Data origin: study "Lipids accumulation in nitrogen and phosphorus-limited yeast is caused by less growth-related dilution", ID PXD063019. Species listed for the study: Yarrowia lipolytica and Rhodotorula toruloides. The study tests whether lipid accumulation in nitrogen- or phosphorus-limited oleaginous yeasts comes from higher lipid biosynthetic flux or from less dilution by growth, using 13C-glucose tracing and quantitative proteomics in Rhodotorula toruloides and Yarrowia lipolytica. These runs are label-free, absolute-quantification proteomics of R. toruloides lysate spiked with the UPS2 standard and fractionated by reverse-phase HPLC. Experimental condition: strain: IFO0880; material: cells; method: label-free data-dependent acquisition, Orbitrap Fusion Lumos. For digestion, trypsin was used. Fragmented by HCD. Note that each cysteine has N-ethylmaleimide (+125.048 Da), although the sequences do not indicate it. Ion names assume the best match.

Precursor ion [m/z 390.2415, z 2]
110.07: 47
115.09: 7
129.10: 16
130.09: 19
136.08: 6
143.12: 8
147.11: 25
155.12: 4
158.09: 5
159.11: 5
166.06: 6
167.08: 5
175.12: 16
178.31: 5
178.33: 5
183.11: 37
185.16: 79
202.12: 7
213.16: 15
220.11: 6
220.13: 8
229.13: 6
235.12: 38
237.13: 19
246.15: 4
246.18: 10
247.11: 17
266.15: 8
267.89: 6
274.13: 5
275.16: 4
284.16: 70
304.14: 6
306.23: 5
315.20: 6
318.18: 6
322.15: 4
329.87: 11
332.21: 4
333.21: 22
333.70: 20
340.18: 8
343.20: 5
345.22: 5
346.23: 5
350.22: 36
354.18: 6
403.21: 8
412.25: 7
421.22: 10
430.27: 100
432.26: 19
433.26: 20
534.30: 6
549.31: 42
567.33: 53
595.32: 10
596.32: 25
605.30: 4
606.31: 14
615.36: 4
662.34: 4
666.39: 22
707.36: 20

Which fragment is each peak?
y1 (147.11) | y2 (246.18) | y3 (333.21) | y4 (430.27) | y5 (567.33) | y5++ (284.16) | y6 (666.39) | y6++ (333.70) | b2 (213.16) | b3 (350.22) | b5 (534.30) | y1-H2O (129.10) | y1-NH3 (130.09) | y3-H2O (315.20) | y4-H2O (412.25) | y5-H2O (549.31) | y5-H2O++ (275.16) | b3-H2O (332.21) | b6-H2O (615.36) | a2 (185.16) | internal HP (235.12) | internal VH (237.13) | internal HPS-H2O (304.14) | internal HPS (322.15) | internal VHPS (421.22) | immonium H (110.07)

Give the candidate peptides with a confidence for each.
IVHPSVK
Confidence: 0.99
Not ruled out: nothing close

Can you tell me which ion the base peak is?
The annotation at m/z 430.27 is y4, which stands for the last 4 residues (PSVK), charge 1+.